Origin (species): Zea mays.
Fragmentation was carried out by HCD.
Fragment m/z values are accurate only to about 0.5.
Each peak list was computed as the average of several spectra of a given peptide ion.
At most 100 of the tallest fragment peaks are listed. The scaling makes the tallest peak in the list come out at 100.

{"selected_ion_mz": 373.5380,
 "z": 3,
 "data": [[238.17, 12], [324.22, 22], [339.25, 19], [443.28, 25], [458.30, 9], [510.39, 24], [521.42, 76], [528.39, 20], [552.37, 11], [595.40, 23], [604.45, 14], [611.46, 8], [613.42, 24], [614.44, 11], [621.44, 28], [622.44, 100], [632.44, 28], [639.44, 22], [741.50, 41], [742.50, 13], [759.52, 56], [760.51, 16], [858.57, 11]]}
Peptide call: YPVHTFGLGK
Conf.: near certain
Other candidates: none
Molecular formula: C54H79N13O13 | Order not shown by the fragments: Y1-P2, F6-L8, G9-K10
Explained peaks: b8²⁺ = 458.30, y5 = 521.42, y6-H2O = 604.45, y6 = 622.44, y7 = 759.52, y7 iso1 = 760.51, y8 = 858.57